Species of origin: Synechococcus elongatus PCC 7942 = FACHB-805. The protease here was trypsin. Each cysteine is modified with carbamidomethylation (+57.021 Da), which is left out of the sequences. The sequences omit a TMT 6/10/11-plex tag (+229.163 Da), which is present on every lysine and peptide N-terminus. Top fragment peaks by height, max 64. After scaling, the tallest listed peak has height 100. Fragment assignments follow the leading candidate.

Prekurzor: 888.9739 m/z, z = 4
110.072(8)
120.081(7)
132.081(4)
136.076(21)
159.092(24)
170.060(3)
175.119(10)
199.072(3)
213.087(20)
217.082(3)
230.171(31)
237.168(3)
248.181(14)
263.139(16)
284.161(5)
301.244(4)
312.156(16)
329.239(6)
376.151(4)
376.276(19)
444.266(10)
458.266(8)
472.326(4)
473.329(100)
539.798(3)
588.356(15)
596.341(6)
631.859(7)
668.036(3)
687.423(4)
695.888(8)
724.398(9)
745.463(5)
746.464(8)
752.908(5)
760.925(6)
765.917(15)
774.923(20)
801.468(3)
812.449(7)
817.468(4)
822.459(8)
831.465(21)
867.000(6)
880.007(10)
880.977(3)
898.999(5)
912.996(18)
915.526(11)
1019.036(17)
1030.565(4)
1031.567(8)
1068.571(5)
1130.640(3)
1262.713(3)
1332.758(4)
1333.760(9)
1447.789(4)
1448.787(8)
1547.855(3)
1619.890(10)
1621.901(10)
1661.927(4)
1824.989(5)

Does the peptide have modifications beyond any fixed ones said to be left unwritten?
No, there is none to report.

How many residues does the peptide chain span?
28 residues long.

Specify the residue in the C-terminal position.
Lysine, written K.

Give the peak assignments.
{"imm F": 120.081, "imm Y": 136.076, "internal ES-18": 199.072, "internal PD": 213.087, "internal ES": 217.082, "tag ion": 230.171, "y2^2": 237.168, "internal PDV": 312.156, "internal YPD": 376.151, "y1": 376.276, "b6^2": 458.266, "y2": 473.329, "b7^2": 539.798, "y3": 588.356, "b8^2": 596.341, "b9^2": 631.859, "y4": 687.423, "b10^2": 695.888, "b11^2": 724.398, "b12-18^2": 765.917, "b12^2": 774.923, "y5": 801.468, "b13-18^2": 822.459, "b13^2": 831.465, "b14^2": 912.996, "b6": 915.526, "b16^2": 1019.036, "b17^2": 1068.571, "b9": 1262.713, "b11": 1447.789, "b13": 1661.927, "b14": 1824.989}

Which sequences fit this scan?
#1 RLGPFDYLAQGTLYPDVIESADTNVDPK 99%

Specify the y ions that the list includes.
y1, y2, y3, y4 and y5.

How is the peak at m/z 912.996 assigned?
m/z 912.996 is b14^2: the first 14 residues (RLGPFDYLAQGTLY), charge 2+.